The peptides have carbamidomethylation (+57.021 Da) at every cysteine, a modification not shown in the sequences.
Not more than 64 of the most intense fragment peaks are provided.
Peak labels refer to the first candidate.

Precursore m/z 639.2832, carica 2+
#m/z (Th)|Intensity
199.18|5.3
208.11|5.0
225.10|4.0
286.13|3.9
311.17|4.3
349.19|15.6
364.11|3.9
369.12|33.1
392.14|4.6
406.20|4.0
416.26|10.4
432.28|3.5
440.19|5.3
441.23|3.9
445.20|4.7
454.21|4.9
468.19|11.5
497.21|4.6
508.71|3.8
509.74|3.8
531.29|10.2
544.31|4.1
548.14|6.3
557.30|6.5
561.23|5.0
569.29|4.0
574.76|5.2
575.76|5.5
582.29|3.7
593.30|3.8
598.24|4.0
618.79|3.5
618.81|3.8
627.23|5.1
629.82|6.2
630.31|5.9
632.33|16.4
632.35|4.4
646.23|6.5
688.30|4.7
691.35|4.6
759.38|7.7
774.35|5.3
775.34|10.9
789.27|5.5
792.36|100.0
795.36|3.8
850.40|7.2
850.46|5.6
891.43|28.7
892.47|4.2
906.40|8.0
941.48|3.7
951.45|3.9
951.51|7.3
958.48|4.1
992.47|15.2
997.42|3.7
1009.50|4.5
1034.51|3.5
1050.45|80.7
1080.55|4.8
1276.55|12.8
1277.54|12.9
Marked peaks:
mz,ion
416.26,y3 +LQR
531.29,y4 +D
632.33,y5 +T
792.36,y6 +C
891.43,y7 +V
574.76,y9²⁺ +PC
646.23,b5
774.35,y6-H2O
775.34,y6-NH3
369.12,b3-H2O
468.19,b4-H2O
Proposed sequence: EPCVCTDLQR
How sure: very high, 99%
Modified residues: only the fixed ones; Theoretical neutral mass: 1276.5540 Da; Share of listed intensity explained: 39%; Bonds covered: 6 of 9; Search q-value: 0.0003; Source protein: Isoform 2 of Triosephosphate isomerase (Tpi1, P17751-2); Protein positions: 36-45; Organism: Mus musculus; Precursor neutral mass: 1276.552 Da

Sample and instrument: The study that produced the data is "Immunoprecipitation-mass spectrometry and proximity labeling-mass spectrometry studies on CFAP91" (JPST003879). Sample species: Mus musculus. Sample conditions: method: nanoLC-MS/MS, timsTOF Pro. Enzymatic digestion was performed using trypsin.